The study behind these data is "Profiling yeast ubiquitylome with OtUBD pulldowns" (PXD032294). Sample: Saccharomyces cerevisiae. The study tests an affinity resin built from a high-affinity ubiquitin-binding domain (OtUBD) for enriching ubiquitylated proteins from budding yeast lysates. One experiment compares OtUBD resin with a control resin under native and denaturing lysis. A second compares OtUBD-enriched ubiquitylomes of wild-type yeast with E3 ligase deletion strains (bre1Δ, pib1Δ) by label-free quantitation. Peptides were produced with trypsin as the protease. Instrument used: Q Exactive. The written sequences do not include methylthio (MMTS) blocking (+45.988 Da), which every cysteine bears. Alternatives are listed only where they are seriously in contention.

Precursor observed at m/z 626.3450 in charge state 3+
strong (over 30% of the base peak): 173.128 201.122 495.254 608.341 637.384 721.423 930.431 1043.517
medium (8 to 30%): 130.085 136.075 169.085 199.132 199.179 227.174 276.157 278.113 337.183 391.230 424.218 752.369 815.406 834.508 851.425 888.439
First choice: SLEKEIDDIILLASW(kyn)K (90%)
Modified residues: oxidation to kynurenine on W15; Formula: C85H141N19O28; Matched intensity: 79%; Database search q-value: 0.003; Protein match: Midasin (MDN1, Q12019); Organism: Saccharomyces cerevisiae; Neutral mass: 1876.013 Da; Stretches of unproven order: S1-L2, E3-D7, W15-K16
Annotated peaks:
* 130.085 = y1-NH3
* 173.128 = a2
* 199.179 = int(II-CO)
* 201.122 = b2
* 227.174 = int(II)
* 278.113 = int(SW(kyn))
* 337.183 = y2
* 424.218 = y3
* 495.254 = y4
* 608.341 = y5
* 721.423 = y6
* 815.406 = b7
* 834.508 = y7
* 930.431 = b8
* 1043.517 = b9